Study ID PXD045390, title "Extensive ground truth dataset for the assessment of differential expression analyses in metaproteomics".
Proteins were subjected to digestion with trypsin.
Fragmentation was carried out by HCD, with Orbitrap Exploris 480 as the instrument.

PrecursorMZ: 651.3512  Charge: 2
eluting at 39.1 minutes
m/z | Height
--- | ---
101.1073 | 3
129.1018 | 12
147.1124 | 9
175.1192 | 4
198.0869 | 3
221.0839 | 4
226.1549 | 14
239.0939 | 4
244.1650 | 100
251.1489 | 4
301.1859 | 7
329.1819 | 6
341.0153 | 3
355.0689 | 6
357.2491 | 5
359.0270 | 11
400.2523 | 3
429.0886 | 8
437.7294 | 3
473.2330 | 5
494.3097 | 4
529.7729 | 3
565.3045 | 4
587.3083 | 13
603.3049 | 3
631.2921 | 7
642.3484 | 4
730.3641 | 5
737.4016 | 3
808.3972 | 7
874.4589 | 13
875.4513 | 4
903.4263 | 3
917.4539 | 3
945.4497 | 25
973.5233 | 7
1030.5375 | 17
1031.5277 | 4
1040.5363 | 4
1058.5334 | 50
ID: GTGIVHQDHIPK (confidence 99%)
Matched intensity: 79%
Cleavages seen: 7 of 11
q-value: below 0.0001
Neutral mass: 1300.688 Da
Peak identities: y2 = 244.1650; b10 = 1058.5334; b9 = 945.4497; a10 = 1030.5375; y2-18 = 226.1549; y7 = 874.4589; y1-18 = 129.1018; y1 = 147.1124; y8 = 973.5233; b8 = 808.3972; a4 = 301.1859; b4 = 329.1819; y3 = 357.2491; b9^2+ = 473.2330; y4 = 494.3097; internal HI = 251.1489; b10-18 = 1040.5363; b6 = 565.3045; precursor-18^2+ = 642.3484; y7^2+ = 437.7294; b3-18 = 198.0869; b10^2+ = 529.7729; a9 = 917.4539; imm. K = 101.1073; y6 = 737.4016